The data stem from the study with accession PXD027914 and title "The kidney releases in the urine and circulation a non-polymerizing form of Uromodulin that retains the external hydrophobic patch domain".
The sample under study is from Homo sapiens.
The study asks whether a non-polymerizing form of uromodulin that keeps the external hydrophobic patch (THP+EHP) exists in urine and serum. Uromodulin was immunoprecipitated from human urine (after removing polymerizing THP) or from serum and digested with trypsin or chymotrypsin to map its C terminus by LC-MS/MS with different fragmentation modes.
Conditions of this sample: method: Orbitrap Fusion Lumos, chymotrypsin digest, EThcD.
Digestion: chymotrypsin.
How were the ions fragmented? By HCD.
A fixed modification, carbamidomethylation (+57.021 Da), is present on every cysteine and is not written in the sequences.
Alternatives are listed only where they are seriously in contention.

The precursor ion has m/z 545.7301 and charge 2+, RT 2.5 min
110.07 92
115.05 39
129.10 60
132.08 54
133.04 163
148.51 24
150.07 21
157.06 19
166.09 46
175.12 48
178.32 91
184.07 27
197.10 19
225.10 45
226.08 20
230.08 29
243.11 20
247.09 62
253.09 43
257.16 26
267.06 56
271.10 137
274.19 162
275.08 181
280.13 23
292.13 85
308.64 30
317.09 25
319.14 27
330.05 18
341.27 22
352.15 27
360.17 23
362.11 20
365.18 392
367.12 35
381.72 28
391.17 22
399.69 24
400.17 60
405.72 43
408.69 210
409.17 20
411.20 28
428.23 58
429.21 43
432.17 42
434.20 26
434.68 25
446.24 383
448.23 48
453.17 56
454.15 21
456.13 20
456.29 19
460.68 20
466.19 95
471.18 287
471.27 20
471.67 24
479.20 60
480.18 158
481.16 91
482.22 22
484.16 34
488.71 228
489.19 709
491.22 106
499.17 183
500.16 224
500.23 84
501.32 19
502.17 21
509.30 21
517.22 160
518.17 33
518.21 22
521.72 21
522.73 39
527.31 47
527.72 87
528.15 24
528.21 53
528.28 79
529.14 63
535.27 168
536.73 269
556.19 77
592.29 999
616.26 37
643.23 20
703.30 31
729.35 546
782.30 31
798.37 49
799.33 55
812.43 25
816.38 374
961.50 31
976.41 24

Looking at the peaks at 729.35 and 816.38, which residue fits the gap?
The interval measures 87.03 and matches serine (S), residue mass 87.03.

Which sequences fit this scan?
{"GGCSHGSRCL": "confident, 99%"}

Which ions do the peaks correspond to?
y2 +CL (292.13), y3 +R (448.23), y4 +S (535.27), y5 +G (592.29), y6 +H (729.35), y6^2 (365.18), y7 +S (816.38), y7^2 (408.69), y8 +C (976.41), y8^2 (488.71), y9^2 +G (517.22), b2 +GG (115.05), b3 +C (275.08), b4 +S (362.11), b5 +H (499.17), b6 +G (556.19), b7 +S (643.23), b8 +R (799.33), b8^2 (400.17), b9^2 +C (480.18), y7-H2O (798.37), y7-H2O^2 (399.69), b5-H2O (481.16), b8-NH3 (782.30), b9-H2O^2 (471.18), b9-NH3^2 (471.67), a3 (247.09), parent-H2O^2 (536.73), SH-CO internal (197.10), SH internal (225.10), imm(H) (110.07), imm(C(cam)) (133.04)